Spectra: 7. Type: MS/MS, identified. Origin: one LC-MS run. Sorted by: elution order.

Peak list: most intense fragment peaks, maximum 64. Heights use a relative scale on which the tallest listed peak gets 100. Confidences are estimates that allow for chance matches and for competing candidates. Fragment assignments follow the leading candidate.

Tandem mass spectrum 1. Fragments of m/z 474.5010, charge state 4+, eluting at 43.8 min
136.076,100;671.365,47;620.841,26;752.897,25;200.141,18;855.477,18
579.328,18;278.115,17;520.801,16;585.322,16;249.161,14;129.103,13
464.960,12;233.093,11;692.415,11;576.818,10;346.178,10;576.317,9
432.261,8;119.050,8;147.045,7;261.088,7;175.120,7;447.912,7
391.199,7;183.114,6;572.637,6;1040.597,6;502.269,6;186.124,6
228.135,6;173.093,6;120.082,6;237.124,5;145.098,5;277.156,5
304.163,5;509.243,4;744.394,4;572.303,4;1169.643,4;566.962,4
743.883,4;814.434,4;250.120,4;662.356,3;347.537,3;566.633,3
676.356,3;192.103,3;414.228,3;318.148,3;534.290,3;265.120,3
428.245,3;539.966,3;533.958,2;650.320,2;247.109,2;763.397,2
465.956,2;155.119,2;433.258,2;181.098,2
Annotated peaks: 120.08 -> F immonium, 136.08 -> Y immonium, 145.10 -> internal TA-CO, 173.09 -> internal TA, 175.12 -> y1, 186.12 -> internal GK, 200.14 -> internal NL-CO, 228.14 -> internal NL, 237.12 -> internal YT-CO, 247.11 -> internal YT-H2O, 249.16 -> internal LY-CO, 250.12 -> a2, 261.09 -> b2-NH3, 265.12 -> internal YT, 277.16 -> internal LY, 278.12 -> b2, 304.16 -> y2, 347.54 -> y8(3+), 391.20 -> b3, 414.23 -> y10(3+), 428.25 -> y6(2+), 432.26 -> y3, 447.91 -> y11(3+), 502.27 -> y12(3+), 520.80 -> y8(2+), 539.97 -> y13(3+), 576.32 -> y9-H2O(2+), 576.82 -> y9-H2O(2+) M+1, 579.33 -> y4, 585.32 -> y9(2+), 620.84 -> y10(2+), 650.32 -> b11-NH3(2+), 662.36 -> y11-H2O(2+), 671.37 -> y11(2+), 692.42 -> y5, 752.90 -> y12(2+), 855.48 -> y6, 1040.60 -> y8, 1169.64 -> y9
Match: YNLYTAEGKYIFKER
Confidence in the match: 99%
Error: +6.5 ppm
Bond coverage: 12 of 14
Species: Homo sapiens
Observed mass: 1893.975 Da

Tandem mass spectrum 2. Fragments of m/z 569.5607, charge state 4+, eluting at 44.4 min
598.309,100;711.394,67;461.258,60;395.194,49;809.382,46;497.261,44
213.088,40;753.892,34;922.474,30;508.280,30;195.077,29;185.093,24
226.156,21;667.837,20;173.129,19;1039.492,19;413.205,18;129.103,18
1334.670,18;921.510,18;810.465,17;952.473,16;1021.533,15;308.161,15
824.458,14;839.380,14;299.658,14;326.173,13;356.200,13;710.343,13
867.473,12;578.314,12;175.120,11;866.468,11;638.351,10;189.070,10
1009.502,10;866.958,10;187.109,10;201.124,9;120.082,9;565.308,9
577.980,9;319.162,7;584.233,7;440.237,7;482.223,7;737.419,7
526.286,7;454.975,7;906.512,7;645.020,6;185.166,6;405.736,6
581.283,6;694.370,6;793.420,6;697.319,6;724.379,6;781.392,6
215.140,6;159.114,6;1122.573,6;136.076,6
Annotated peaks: 173.13 -> internal SI-CO, 175.12 -> y1, 201.12 -> internal SI, 213.09 -> b2-H2O, 215.14 -> internal IT, 226.16 -> internal PK, 299.66 -> y5(2+), 326.17 -> b3-H2O, 356.20 -> y6(2+), 405.74 -> y7(2+), 413.21 -> b4-H2O, 440.24 -> y3, 497.26 -> y4, 565.31 -> precursor-NH3(4+), 577.98 -> y16(3+), 578.31 -> y16(3+) M+1, 581.28 -> y5-NH3, 584.23 -> internal PGQDGE, 598.31 -> y5, 667.84 -> b13-H2O(2+), 694.37 -> y6-NH3, 711.39 -> y6, 724.38 -> b14-H2O(2+), 753.89 -> y14(2+), 810.47 -> y7, 866.47 -> y16(2+), 1334.67 -> b13-H2O
Match: [Acetyl]-TSISIPKPGQDGEIVITGQHR
Confidence in the match: 90%
Error: +7.4 ppm
Bond coverage: 8 of 20
Species: Homo sapiens
Observed mass: 2274.214 Da

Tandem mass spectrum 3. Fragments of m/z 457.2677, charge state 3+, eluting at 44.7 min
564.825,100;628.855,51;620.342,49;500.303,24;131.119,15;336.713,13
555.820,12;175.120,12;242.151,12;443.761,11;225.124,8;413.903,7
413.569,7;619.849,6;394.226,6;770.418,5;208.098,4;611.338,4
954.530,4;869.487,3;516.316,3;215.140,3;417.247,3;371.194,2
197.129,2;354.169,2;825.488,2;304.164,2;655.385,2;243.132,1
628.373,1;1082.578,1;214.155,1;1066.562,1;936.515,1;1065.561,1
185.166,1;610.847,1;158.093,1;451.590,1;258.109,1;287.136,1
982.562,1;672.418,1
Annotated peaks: 158.09 -> y1-NH3, 175.12 -> y1, 214.16 -> a2, 225.12 -> b2-NH3, 242.15 -> b2, 258.11 -> internal QE, 287.14 -> y2-NH3, 304.16 -> y2, 336.71 -> y5(2+), 354.17 -> b3-NH3, 371.19 -> b3, 394.23 -> y6(2+), 417.25 -> y3, 443.76 -> y7(2+), 451.59 -> precursor-NH3(3+), 500.30 -> y8(2+), 516.32 -> y4, 555.82 -> y9-H2O(2+), 564.83 -> y9(2+), 619.85 -> y10-H2O(2+), 620.34 -> y10-NH3(2+), 628.86 -> y10(2+), 672.42 -> y5, 770.42 -> y6-NH3, 869.49 -> y7-NH3, 936.52 -> b8-NH3
Match: LQELVDRVLER
Confidence in the match: 99%
Error: +6.4 ppm
Bond coverage: 10 of 10
Species: Homo sapiens
Observed mass: 1368.781 Da

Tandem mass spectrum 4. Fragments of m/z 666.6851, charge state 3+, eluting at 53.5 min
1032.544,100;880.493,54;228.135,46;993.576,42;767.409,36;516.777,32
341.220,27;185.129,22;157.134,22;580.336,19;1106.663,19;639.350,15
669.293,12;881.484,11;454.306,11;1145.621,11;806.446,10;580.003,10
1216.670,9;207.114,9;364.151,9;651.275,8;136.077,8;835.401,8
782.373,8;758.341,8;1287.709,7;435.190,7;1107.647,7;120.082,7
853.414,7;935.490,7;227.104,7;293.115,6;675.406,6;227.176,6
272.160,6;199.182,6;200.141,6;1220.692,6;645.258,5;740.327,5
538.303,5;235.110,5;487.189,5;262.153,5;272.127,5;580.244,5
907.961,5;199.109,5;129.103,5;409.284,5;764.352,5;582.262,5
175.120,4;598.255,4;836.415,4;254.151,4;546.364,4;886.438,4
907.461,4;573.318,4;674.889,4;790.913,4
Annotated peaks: 120.08 -> F immonium, 129.10 -> y1-H2O, 136.08 -> Y immonium, 157.13 -> a2, 185.13 -> b2, 254.15 -> b3-H2O, 272.13 -> internal EAA, 272.16 -> b3, 364.15 -> internal YEA, 435.19 -> internal YEAA, 487.19 -> internal PEME, 516.78 -> y9(2+), 546.36 -> y5, 573.32 -> y10(2+), 645.26 -> internal PEMESA, 675.41 -> y6, 782.37 -> b7, 806.45 -> y7, 835.40 -> b8-H2O, 853.41 -> b8, 907.46 -> y16(2+), 907.96 -> y16(2+) M+1, 935.49 -> y8, 1032.54 -> y9, 1145.62 -> y10, 1216.67 -> y11, 1287.71 -> y12
Match: LASFYEAAIPEMESAIKK
Confidence in the match: 99%
Error: +7.8 ppm
Bond coverage: 10 of 17
Species: Homo sapiens
Observed mass: 1997.033 Da
Another precursor seems to contribute: INILLQTYISR/2 at m/z 667.40, with 175.12 -> y1, 228.14 -> b2, 262.15 -> y2, 341.22 -> b3, 454.31 -> b4, 538.30 -> y4, 639.35 -> y5, 767.41 -> y6, 880.49 -> y7, 993.58 -> y8, 1106.66 -> y9

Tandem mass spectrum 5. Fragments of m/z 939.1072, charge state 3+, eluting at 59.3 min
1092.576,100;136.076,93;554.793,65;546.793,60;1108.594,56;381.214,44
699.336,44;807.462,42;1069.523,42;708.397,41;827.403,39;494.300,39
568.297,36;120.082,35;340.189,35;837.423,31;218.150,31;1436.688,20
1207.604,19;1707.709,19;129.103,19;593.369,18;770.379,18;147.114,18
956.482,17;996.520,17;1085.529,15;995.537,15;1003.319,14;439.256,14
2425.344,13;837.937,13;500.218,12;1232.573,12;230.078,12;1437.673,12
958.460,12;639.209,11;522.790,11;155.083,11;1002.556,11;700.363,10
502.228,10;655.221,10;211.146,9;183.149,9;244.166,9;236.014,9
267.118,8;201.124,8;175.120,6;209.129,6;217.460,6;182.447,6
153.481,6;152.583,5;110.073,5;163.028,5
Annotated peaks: 129.10 -> y1-H2O, 136.08 -> Y immonium, 147.11 -> y1, 155.08 -> internal PG, 183.15 -> a2, 201.12 -> y2-NH3, 211.15 -> b2, 218.15 -> y2, 230.08 -> internal ND, 340.19 -> b3, 381.21 -> y3, 439.26 -> b4, 494.30 -> y4, 500.22 -> internal PGMVD, 546.79 -> y10(2+), 568.30 -> b5, 593.37 -> y5, 699.34 -> b6, 708.40 -> y6, 770.38 -> b7, 807.46 -> y7, 827.40 -> b8, 995.54 -> y9, 1069.52 -> b10, 1092.58 -> y10, 1207.60 -> y11, 1232.57 -> b11, 1436.69 -> y13
Match: PLEVEMAGIEYM[Oxidation]NDDPGMVDVLYAK
Confidence in the match: 99%
Error: +6.9 ppm
Bond coverage: 20 of 24
Species: Homo sapiens
Observed mass: 2814.300 Da

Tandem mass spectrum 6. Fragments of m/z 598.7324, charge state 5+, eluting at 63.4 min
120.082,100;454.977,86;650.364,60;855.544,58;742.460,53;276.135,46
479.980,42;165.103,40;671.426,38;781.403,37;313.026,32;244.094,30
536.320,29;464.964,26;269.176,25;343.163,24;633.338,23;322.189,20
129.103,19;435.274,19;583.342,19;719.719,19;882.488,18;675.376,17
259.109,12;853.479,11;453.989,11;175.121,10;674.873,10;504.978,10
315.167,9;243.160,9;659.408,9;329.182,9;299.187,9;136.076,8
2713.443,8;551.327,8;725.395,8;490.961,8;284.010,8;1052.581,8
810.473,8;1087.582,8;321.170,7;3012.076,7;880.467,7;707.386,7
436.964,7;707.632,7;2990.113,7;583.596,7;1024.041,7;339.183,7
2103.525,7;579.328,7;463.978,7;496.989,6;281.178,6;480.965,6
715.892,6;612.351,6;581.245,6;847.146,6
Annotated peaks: 120.08 -> F immonium, 175.12 -> y1, 259.11 -> b2-NH3, 276.14 -> b2, 322.19 -> y2, 329.18 -> internal NTL, 435.27 -> y3, 536.32 -> y4, 633.34 -> y5-NH3, 650.36 -> y5, 707.39 -> y12-NH3(2+), 715.89 -> y12(2+), 725.40 -> y18(3+), 781.40 -> y6, 880.47 -> y7, 1087.58 -> y18(2+)
Match: FQASGLIVKEWNSVKLHATVMNTLFR
Confidence in the match: 90%
Error: +8.3 ppm
Bond coverage: 10 of 25
Species: Homo sapiens
Observed mass: 2988.626 Da

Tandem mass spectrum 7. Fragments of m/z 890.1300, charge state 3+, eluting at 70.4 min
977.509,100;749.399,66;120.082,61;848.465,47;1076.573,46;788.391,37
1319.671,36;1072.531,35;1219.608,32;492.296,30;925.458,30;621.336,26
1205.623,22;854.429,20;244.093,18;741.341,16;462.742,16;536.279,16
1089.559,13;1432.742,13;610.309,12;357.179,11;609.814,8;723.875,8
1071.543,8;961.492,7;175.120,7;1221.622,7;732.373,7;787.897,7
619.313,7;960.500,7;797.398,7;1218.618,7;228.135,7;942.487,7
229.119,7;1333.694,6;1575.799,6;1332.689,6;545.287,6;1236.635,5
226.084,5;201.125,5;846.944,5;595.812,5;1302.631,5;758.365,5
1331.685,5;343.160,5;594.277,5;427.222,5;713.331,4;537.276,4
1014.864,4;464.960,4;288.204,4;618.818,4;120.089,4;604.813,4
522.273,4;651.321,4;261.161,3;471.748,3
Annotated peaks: 120.08 -> F immonium, 175.12 -> y1, 201.13 -> internal EV-CO, 226.08 -> internal NE-H2O, 228.14 -> internal LN, 229.12 -> internal EV, 244.09 -> internal NE, 261.16 -> internal FL, 288.20 -> y2, 357.18 -> internal LNE, 427.22 -> b7-H2O(2+), 462.74 -> b8-H2O(2+), 471.75 -> b8(2+), 492.30 -> y4, 522.27 -> internal FFLN, 536.28 -> b9-H2O(2+), 545.29 -> b9(2+), 594.28 -> b5-NH3, 609.81 -> b10-H2O(2+), 610.31 -> b10-NH3(2+), 618.82 -> b10(2+), 621.34 -> y5, 723.88 -> b12-NH3(2+), 732.37 -> b12(2+), 741.34 -> b6-NH3, 749.40 -> y6, 758.37 -> b6, 787.90 -> b13-H2O(2+), 788.39 -> b13-NH3(2+), 848.47 -> y7, 854.43 -> b7-NH3, 925.46 -> b8-NH3, 942.49 -> b8, 960.50 -> b16(2+), 977.51 -> y8, 1071.54 -> b9-H2O, 1072.53 -> b9-NH3, 1076.57 -> y9, 1089.56 -> b9, 1205.62 -> y10, 1218.62 -> b10-H2O, 1219.61 -> b10-NH3, 1236.64 -> b10, 1302.63 -> y11-NH3, 1319.67 -> y11, 1331.69 -> b11-H2O, 1332.69 -> b11-NH3, 1333.69 -> b11-NH3 M+1, 1432.74 -> y12
Match: QPFTHFLAFFLNEVEVQEGFLR
Confidence in the match: 99%
Error: +7.3 ppm
Bond coverage: 14 of 21
Species: Homo sapiens
Observed mass: 2667.368 Da

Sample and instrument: Material from Homo sapiens was analysed. The protein sample was treated with trypsin for digestion. Fragmentation technique: HCD.